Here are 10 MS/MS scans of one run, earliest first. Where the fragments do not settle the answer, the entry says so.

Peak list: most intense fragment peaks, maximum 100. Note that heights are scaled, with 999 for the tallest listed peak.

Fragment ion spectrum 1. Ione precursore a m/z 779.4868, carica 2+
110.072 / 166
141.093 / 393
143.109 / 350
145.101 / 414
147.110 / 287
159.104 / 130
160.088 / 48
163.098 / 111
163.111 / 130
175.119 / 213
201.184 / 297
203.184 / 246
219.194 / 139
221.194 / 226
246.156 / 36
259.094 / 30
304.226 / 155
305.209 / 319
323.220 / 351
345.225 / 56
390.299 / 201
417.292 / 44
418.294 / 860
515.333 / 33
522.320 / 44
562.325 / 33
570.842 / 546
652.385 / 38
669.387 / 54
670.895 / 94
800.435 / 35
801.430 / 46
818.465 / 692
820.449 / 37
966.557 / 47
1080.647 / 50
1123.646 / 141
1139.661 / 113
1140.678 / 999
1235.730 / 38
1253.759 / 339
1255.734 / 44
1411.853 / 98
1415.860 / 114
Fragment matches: none
Rank 1: unassigned

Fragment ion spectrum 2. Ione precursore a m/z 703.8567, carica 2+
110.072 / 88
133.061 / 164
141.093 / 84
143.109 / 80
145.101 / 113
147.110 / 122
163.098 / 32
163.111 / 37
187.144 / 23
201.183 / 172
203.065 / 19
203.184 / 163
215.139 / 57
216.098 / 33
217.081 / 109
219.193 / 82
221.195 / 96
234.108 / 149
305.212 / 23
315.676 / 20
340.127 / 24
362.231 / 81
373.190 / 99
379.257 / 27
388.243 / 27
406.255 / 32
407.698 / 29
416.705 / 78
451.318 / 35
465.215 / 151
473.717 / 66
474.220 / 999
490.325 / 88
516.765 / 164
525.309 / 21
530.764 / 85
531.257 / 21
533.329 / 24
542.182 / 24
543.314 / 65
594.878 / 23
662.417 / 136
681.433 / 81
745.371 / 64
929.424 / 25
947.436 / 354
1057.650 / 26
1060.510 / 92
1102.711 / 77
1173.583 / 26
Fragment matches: b6^2 at 474.220; b6 at 947.436; y1 at 133.061; b6-H2O^2 at 465.215; y2 at 234.108; y2-NH3 at 217.081; b7 at 1060.510; H immonium at 110.072; b7^2 at 530.764; b5^2 at 416.705; b2 at 543.314; b4 at 745.371; int. LT at 215.139; y2-H2O at 216.098; b1 at 406.255; b5-H2O^2 at 407.698; b8 at 1173.583; b6-H2O at 929.424; whole tag at 305.212; int. LT-CO at 187.144; b2-H2O at 525.309; int. SD at 203.065
Rank 1: (itraq8)-THSDSDILTN
Match probability: 0.99
Alternatives: none in contention
Modifications: an iTRAQ 8-plex tag on the N-terminus
Formula: C51[13C]7H95N16[15N]O23
Explained intensity: 57%
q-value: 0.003
Residues whose order the peaks leave open: S3-D4

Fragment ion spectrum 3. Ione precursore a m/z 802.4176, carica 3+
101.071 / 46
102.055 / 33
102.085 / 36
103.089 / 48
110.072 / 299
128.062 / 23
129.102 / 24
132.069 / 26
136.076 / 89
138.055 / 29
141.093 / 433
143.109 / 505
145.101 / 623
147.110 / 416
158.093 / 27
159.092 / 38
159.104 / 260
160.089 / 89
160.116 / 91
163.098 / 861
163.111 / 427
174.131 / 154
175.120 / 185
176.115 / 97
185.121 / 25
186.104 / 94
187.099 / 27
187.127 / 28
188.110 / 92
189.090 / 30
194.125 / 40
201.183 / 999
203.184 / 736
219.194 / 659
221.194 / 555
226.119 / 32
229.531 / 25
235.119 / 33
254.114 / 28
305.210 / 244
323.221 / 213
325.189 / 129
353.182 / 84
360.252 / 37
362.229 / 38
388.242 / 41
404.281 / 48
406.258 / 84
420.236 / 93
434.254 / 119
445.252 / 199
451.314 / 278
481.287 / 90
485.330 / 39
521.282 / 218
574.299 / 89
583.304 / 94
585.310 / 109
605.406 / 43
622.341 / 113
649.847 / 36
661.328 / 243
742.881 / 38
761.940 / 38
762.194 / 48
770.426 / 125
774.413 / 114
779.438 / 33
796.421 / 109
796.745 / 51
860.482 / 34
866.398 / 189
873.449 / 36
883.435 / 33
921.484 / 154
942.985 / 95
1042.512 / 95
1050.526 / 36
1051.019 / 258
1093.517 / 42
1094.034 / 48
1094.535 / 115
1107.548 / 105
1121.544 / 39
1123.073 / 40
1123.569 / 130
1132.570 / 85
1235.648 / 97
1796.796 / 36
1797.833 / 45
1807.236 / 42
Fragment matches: whole tag at 305.210; y7 at 661.328; b2 at 521.282; y5 at 445.252; b5 at 866.398; y1 at 175.120; y9 at 921.484; y12^2 at 770.426; y8 at 774.413; b3 at 622.341; prec-H2O^3 at 796.421; y11 at 1107.548; y15^2 at 942.985; y4-NH3^2 at 186.104; y6 at 574.299; b1 at 406.258; prec-NH3^3 at 796.745; b8^2 at 742.881; y10 at 1050.526; b6^2 at 649.847; E immonium at 102.055; y1-NH3 at 158.093
Rank 1: (itraq8)-TDTEDK(itraq8)GEFLSEGGGVR
Match probability: 0.99
Alternatives: none in contention
Modifications: an iTRAQ 8-plex tag on the N-terminus and an iTRAQ 8-plex tag on K6
Formula: C88[13C]14H165N27[15N]2O37
Explained intensity: 19%
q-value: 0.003
Residues whose order the peaks leave open: E4-D5, G13-V16

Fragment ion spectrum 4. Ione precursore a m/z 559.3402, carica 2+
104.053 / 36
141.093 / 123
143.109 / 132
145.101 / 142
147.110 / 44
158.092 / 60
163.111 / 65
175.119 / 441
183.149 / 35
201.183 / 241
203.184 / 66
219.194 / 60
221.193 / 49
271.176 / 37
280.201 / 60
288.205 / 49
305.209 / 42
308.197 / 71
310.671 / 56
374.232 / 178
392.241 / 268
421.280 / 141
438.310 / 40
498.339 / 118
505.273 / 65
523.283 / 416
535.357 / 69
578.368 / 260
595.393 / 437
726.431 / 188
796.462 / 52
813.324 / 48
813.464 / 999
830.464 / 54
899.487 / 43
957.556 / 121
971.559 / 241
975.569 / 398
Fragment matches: y1 at 175.119; y5 at 595.393; b2 at 523.283; b1 at 392.241; y5-NH3 at 578.368; y6 at 726.431; int. PPIL at 421.280; y4 at 498.339; int. PPI at 308.197; b2-H2O at 505.273; y1-NH3 at 158.092; b5 at 830.464; y2 at 288.205; whole tag at 305.209; y2-NH3 at 271.176; M immonium at 104.053
Rank 1: (itraq8)-SMPPILR
Match probability: 0.99
Alternatives: none in contention
Modifications: an iTRAQ 8-plex tag on the N-terminus
Formula: C43[13C]7H88N13[15N]O12S
Explained intensity: 45%
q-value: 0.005
Residues whose order the peaks leave open: P4-I5

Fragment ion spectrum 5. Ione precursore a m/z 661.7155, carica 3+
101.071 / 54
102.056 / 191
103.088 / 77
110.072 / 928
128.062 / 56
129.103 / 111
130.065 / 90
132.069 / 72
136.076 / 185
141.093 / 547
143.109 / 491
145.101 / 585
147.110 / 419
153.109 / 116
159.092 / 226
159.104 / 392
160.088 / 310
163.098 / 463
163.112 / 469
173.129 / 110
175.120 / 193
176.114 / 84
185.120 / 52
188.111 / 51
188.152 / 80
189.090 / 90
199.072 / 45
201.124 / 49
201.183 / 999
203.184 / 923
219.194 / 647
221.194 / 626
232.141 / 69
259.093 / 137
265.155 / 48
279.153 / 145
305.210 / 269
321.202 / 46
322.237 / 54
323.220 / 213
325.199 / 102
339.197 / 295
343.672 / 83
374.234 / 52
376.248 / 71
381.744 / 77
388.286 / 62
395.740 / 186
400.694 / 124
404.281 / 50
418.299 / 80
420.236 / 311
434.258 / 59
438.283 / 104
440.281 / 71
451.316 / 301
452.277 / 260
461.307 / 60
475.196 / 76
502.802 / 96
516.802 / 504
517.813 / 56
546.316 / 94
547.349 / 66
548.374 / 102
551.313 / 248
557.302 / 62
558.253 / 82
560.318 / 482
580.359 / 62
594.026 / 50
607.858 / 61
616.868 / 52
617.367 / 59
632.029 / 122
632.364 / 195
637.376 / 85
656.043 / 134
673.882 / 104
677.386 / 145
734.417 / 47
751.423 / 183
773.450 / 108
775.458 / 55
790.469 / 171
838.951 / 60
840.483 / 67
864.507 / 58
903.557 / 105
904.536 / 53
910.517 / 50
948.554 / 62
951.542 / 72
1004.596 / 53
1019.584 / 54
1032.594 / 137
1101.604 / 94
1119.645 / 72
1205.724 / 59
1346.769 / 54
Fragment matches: none
Rank 1: no peptide assigned

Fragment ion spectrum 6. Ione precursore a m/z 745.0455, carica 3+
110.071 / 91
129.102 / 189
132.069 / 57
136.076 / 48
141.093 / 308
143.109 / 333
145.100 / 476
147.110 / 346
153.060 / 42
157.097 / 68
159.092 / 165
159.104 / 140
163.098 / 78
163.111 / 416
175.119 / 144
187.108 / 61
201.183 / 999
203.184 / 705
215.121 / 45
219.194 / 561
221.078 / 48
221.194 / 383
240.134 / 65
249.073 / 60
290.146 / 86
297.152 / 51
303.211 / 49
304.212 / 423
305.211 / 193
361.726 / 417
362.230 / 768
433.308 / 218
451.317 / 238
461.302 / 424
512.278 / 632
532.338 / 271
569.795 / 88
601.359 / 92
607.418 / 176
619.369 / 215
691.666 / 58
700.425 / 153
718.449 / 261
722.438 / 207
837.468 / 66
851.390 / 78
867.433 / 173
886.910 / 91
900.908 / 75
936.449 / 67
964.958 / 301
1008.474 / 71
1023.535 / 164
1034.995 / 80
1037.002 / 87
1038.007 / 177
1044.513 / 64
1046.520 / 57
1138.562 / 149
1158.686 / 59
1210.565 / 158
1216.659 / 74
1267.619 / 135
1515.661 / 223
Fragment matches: b1 at 362.230; y5^2 at 512.278; b2 at 461.302; y2^2 at 304.212; y3^2 at 361.726; b3 at 532.338; b5 at 718.449; y1 at 451.317; y9 at 1515.661; a2 at 433.308; b4 at 619.369; y3 at 722.438; whole tag at 305.211; y2 at 607.418; b6 at 867.433; W immonium at 159.092; y5 at 1023.535; b9 at 1210.565; b5-H2O at 700.425; y6 at 1138.562; y7 at 1267.619; b4-H2O at 601.359; y12^2 at 886.910; y6^2 at 569.795; y11^2 at 851.390; y13^2 at 936.449; y4 at 837.468; int. SV at 187.108; int. VC[+45.9877] at 249.073; int. VC[+45.9877]-CO at 221.078
Rank 1: [+304.2054]-GVASVC[+45.9877]VEDWN[+0.9840]N[+0.9840]RK[+304.2054]
Match probability: 0.90
Alternatives: none in contention

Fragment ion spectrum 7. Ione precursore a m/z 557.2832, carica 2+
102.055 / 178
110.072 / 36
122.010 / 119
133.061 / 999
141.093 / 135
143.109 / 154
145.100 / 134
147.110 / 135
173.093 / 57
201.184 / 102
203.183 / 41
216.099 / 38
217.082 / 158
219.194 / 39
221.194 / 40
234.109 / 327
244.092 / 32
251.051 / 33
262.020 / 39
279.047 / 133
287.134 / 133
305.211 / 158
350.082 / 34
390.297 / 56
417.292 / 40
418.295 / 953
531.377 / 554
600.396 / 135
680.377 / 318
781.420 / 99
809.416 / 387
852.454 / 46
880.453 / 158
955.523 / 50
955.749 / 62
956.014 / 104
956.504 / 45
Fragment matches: y1 at 133.061; b1 at 418.295; b2 at 531.377; b4 at 809.416; y2 at 234.109; b3 at 680.377; E immonium at 102.055; y2-NH3 at 217.082; whole tag at 305.211; b5 at 880.453; y3-H2O at 287.134; int. C[+45.9877]E at 279.047; a4 at 781.420; int. AT at 173.093; a1 at 390.297; a5 at 852.454; y2-H2O at 216.099; int. C[+45.9877]EA at 350.082; int. C[+45.9877]E-CO at 251.051
Rank 1: [+304.2054]-LIC[+45.9877]EATN
Match probability: 0.90
Alternatives: none in contention

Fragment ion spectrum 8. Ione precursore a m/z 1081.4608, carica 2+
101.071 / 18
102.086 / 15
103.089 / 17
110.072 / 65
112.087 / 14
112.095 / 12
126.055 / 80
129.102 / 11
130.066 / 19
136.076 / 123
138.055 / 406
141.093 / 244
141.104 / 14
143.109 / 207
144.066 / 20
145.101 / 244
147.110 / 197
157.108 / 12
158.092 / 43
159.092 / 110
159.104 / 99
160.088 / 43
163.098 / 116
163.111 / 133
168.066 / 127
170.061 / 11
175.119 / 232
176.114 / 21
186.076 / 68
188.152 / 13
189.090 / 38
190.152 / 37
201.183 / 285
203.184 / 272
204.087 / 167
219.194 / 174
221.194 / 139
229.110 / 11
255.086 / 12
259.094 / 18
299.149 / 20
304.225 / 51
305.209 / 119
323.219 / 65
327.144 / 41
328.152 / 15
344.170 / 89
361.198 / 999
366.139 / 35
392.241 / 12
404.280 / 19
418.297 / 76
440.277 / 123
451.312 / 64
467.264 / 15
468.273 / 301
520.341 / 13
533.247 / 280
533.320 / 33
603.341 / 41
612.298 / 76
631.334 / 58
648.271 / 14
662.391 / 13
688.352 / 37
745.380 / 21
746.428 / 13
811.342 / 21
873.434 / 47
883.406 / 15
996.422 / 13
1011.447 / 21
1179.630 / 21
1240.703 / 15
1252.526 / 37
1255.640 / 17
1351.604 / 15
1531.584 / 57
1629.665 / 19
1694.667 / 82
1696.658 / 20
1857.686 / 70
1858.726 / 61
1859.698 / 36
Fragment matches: y2 at 361.198; b1 at 468.273; y4 at 533.247; y1 at 175.119; a1 at 440.277; Y immonium at 136.076; whole tag at 305.209; W immonium at 159.092; y2-NH3 at 344.170; y14 at 1694.667; b2 at 631.334; y13 at 1531.584; b5 at 873.434; y1-NH3 at 158.092; a2 at 603.341; b3 at 688.352; b8 at 1252.526; b4 at 745.380; y6 at 811.342; y8 at 1011.447; b11 at 1629.665; Q immonium at 101.071; b9 at 1351.604; y5 at 648.271; R-NH3 immonium at 112.087; y1-H2O at 157.108
Rank 1: [+304.2054]-YYGGQC[+45.9877]ETVYN[+0.9840]GDWR
Match probability: 0.90
Alternatives: none in contention

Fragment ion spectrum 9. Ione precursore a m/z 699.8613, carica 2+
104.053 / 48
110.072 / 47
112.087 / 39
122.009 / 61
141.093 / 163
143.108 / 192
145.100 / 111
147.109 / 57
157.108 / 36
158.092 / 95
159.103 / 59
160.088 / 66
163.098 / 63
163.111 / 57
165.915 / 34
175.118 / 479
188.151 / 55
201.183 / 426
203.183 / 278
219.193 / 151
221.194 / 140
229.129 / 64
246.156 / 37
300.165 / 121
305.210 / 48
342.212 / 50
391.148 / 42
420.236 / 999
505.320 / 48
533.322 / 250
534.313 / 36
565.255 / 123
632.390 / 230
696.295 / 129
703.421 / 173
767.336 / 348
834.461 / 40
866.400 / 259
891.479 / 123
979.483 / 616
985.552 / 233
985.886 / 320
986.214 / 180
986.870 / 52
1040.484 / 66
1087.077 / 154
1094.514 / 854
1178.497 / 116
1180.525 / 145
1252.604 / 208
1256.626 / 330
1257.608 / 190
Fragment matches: b1 at 420.236; y9 at 979.483; y1 at 175.118; y7 at 767.336; y8 at 866.400; b2 at 533.322; b3 at 632.390; b4 at 703.421; y6 at 696.295; b6 at 891.479; y5 at 565.255; y1-NH3 at 158.092; b7 at 1040.484; y2-NH3 at 229.129; y3-NH3 at 342.212; whole tag at 305.210; a2 at 505.320; M immonium at 104.053; int. GC[+45.9877]LA at 391.148; b5 at 834.461; R-NH3 immonium at 112.087; y2 at 246.156; y1-H2O at 157.108
Rank 1: [+304.2054]-N[+0.9840]LVAMGC[+45.9877]LAR
Match probability: 0.90
Alternatives: none in contention

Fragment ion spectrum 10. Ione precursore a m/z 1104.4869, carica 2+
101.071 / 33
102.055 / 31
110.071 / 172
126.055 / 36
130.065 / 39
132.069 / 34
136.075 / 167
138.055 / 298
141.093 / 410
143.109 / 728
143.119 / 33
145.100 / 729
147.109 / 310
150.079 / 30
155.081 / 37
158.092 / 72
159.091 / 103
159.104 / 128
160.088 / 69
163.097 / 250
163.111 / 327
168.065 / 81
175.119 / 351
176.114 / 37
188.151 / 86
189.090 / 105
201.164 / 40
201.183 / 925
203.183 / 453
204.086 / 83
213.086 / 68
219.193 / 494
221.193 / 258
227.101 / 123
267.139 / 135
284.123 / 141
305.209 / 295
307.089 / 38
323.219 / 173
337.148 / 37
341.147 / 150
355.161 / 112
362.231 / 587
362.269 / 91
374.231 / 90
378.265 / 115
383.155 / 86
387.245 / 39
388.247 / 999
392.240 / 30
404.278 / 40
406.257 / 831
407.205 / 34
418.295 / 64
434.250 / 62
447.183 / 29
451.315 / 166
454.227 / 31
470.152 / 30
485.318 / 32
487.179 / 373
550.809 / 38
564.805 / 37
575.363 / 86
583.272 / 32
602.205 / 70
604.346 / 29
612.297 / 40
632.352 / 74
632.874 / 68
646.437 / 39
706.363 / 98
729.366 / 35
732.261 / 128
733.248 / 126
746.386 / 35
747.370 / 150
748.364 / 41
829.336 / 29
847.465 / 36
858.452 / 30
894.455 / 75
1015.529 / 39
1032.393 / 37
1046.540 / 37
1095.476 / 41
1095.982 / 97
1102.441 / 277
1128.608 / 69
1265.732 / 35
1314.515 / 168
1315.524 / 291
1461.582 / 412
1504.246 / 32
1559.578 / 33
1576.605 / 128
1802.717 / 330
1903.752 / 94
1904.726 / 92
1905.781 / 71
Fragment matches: b1 at 406.257; y12 at 1461.582; y3 at 487.179; y1 at 175.119; y15 at 1802.717; whole tag at 305.209; y9 at 1102.441; y11 at 1314.515; Y immonium at 136.075; b4 at 747.370; int. PDA at 284.123; y13 at 1576.605; y5 at 732.261; a1 at 378.265; prec-NH3^2 at 1095.982; b5 at 894.455; b3 at 632.352; y1-NH3 at 158.092; prec-H2O^2 at 1095.476; y2-NH3 at 307.089; b4-H2O at 729.366; y13-NH3 at 1559.578; int. PDAGLE at 583.272; E immonium at 102.055; int. PDAGL at 454.227; y3-NH3 at 470.152; a3 at 604.346
Rank 1: [+304.2054]-TPEN[+0.9840]FPDAGLEMNYC[+45.9877]R
Match probability: 0.85
Alternatives: none in contention

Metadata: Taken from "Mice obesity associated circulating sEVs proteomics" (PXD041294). Experimental condition: organism: Mus musculus; strain: C57BL/6; material: circulating small extracellular vesicles from blood; extract: ultracentrifugation-purified small extracellular vesicles, tryptic peptides; diet: control diet and high fat diet samples mixed (iTRAQ). The digestion used trypsin. Instrument: Q Exactive.